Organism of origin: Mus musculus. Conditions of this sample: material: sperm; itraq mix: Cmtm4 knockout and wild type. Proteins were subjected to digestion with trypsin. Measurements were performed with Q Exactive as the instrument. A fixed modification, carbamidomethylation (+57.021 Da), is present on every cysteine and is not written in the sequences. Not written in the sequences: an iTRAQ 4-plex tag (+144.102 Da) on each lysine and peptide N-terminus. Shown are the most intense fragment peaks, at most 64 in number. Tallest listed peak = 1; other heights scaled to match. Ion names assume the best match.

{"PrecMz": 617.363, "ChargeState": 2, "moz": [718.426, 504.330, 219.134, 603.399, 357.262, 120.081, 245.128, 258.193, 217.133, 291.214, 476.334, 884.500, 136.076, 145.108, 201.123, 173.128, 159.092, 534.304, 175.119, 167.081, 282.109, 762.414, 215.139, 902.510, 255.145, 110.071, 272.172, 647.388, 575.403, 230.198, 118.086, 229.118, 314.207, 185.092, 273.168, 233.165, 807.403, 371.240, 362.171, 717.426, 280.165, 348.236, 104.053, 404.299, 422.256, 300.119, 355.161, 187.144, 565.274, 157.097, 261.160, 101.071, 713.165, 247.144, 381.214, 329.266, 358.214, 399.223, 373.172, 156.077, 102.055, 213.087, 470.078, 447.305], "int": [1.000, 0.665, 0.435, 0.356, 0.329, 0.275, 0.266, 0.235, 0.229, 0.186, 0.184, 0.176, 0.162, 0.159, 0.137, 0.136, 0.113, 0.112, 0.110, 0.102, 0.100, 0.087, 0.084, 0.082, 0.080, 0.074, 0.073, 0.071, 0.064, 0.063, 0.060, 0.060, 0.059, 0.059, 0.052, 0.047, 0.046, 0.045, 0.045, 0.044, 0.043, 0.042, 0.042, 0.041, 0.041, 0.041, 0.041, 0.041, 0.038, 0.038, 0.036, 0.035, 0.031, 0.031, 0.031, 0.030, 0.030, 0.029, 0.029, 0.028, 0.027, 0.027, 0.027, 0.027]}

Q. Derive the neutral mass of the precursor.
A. 1232.711 Da, obtained as 2 × (m/z − 1.00728).

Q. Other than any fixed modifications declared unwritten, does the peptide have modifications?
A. The answer is no.

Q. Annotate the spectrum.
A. 118.086 y1, 120.081 imm. F, 145.108 whole tag, 157.097 internal-PS-CO, 167.081 internal-PS-H2O, 185.092 internal-PS, 187.144 internal-LT-CO, 201.123 y2-H2O, 213.087 internal-DP, 215.139 internal-LT, 219.134 y2, 230.198 a1, 247.144 internal-VF, 258.193 b1, 282.109 internal-DPS-H2O, 300.119 internal-DPS, 314.207 y3-H2O, 329.266 a2, 357.262 b2, 362.171 internal-FVD, 399.223 internal-PSLT, 476.334 a3, 504.330 b3, 575.403 a4, 603.399 b4, 718.426 b5, 884.500 b7-H2O, 902.510 b7

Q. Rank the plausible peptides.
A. IVFVDPSLTV (high)